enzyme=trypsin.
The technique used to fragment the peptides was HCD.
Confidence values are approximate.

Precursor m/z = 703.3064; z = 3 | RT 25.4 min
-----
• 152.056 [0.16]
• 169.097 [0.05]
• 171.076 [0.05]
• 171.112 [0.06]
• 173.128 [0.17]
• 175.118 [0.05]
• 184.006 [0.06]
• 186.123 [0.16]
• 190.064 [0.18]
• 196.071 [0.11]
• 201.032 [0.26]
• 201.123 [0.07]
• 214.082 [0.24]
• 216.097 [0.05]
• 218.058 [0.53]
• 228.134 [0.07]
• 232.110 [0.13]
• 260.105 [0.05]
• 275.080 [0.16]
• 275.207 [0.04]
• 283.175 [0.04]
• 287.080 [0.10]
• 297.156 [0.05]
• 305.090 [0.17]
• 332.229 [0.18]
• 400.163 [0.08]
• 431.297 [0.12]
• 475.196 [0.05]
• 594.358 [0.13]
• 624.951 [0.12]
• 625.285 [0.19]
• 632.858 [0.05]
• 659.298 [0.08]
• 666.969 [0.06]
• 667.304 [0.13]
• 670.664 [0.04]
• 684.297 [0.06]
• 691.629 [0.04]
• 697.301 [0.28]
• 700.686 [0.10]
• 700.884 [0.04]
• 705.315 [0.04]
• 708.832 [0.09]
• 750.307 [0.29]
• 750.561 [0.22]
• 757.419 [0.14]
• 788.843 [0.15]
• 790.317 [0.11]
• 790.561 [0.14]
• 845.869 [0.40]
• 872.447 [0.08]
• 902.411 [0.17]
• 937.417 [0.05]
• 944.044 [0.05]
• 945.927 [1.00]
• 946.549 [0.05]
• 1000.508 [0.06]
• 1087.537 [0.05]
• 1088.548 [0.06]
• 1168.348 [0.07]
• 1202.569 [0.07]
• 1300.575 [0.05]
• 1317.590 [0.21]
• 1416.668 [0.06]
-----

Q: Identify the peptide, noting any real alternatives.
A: GC(+57.02)SLNC(+57.02)VDDSQDYYVGKK
Certainty: 0.99
Other possibilities: none

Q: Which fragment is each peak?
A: 173.13 = internal-SL-CO, 186.12 = internal-GK, 190.06 = a_2+, 201.12 = internal-SL, 216.10 = internal-SQ, 218.06 = b_2+, 228.13 = internal-LN, 232.11 = internal-C(+57.02)V-CO, 260.11 = internal-C(+57.02)V, 275.08 = internal-NC(+57.02), 275.21 = y_2+, 287.08 = b_3-H2O+, 305.09 = b_3+, 332.23 = y_3+, 400.16 = b_4-H2O+, 431.30 = y_4+, 475.20 = internal-C(+57.02)SLN, 594.36 = y_5+, 659.30 = y_11++, 684.30 = y_17+++, 697.30 = p-H2O+++, 708.83 = y_12++, 757.42 = y_6+, 788.84 = y_13++, 845.87 = y_14++, 872.45 = y_7+, 902.41 = y_15++, 937.42 = y_16-NH3++, 945.93 = y_16++, 1000.51 = y_8+, 1087.54 = y_9+, 1088.55 = y_9+ isotope, 1202.57 = y_10+, 1300.58 = y_11-NH3+, 1317.59 = y_11+, 1416.67 = y_12+